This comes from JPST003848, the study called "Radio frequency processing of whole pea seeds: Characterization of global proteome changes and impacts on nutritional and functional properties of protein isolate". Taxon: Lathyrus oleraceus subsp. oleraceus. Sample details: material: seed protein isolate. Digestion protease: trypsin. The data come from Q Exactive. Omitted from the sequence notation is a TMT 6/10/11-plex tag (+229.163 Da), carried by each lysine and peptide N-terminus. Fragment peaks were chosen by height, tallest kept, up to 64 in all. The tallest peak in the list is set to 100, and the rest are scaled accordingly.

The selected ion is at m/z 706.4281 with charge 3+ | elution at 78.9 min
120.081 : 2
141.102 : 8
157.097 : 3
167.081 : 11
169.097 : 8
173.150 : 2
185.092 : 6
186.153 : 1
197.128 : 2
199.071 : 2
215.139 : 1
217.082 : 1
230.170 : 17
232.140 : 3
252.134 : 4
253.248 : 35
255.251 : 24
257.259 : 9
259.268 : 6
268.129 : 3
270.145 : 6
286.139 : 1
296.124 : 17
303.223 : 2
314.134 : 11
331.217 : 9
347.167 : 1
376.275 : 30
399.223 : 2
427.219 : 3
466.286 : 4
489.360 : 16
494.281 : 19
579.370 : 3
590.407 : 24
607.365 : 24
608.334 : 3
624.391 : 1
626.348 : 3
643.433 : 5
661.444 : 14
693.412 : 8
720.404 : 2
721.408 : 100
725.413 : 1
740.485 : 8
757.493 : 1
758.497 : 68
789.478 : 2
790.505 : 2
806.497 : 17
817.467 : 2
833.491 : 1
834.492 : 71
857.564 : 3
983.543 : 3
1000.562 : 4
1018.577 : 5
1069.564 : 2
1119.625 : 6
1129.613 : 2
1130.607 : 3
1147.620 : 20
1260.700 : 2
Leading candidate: TYLNLPSEIVPATLK - 99%
PTMs: only the fixed ones
Chemical formula: C93[13C]8H167N19[15N]2O27
Calculated monoisotopic mass: 2116.2549 Da
Precursor mass error: +3.6 ppm
Matched intensity: 83%
Bonds covered: 13 of 14
Measured neutral mass: 2116.262 Da
Fragment ions:
120.081 : 2 n/a
141.102 : 8 PA-CO internal
157.097 : 3 PS-CO internal
167.081 : 11 PS-H2O internal
169.097 : 8 PA internal
173.150 : 2 n/a
185.092 : 6 PS internal
186.153 : 1 n/a
197.128 : 2 VP internal
199.071 : 2 SE-H2O internal
215.139 : 1 TL internal
217.082 : 1 SE internal
230.170 : 17 cleaved tag
232.140 : 3 n/a
252.134 : 4 PAT-H2O internal
253.248 : 35 n/a
255.251 : 24 n/a
257.259 : 9 n/a
259.268 : 6 n/a
268.129 : 3 n/a
270.145 : 6 PAT internal
286.139 : 1 n/a
296.124 : 17 PSE-H2O internal
303.223 : 2 a1
314.134 : 11 PSE internal
331.217 : 9 b1
347.167 : 1 n/a
376.275 : 30 y1
399.223 : 2 n/a
427.219 : 3 LPSE internal
466.286 : 4 a2
489.360 : 16 y2
494.281 : 19 b2
579.370 : 3 a3
590.407 : 24 y3
607.365 : 24 b3
608.334 : 3 n/a
624.391 : 1 n/a
626.348 : 3 n/a
643.433 : 5 y4-H2O
661.444 : 14 y4
693.412 : 8 a4
720.404 : 2 n/a
721.408 : 100 b4
725.413 : 1 n/a
740.485 : 8 y5-H2O
757.493 : 1 n/a
758.497 : 68 y5
789.478 : 2 n/a
790.505 : 2 n/a
806.497 : 17 a5
817.467 : 2 b5-NH3
833.491 : 1 n/a
834.492 : 71 b5
857.564 : 3 y6
983.543 : 3 n/a
1000.562 : 4 b7-H2O
1018.577 : 5 b7
1069.564 : 2 n/a
1119.625 : 6 a8
1129.613 : 2 b8-H2O
1130.607 : 3 n/a
1147.620 : 20 b8
1260.700 : 2 b9